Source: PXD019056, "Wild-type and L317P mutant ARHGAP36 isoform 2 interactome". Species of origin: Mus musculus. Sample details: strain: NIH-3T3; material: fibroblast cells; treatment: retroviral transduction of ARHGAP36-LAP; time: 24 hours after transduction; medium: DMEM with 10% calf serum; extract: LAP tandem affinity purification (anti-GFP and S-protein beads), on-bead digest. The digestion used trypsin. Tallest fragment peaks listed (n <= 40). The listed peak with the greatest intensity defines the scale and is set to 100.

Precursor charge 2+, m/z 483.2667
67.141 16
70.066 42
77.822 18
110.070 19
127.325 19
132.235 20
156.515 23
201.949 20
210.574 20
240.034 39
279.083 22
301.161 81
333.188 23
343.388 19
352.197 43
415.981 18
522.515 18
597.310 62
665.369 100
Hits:
* SGRPAQPPR (confidence 0.90)
Formula: C40H68N16O12
Precursor mass error: -1.5 ppm
Share of listed intensity explained: 56%
Source protein: Glycosylated lysosomal membrane protein (Glmp, Q9JHJ3)
Residues: 198-206
Species: Mus musculus
Observed mass: 964.519 Da
Fragment assignments:
67.141 16 none
70.066 42 P immonium
77.822 18 none
110.070 19 none
127.325 19 none
132.235 20 none
156.515 23 none
201.949 20 none
210.574 20 none
240.034 39 none
279.083 22 none
301.161 81 b3
333.188 23 y6²⁺
343.388 19 none
352.197 43 y3-NH3
415.981 18 none
522.515 18 none
597.310 62 b6
665.369 100 y6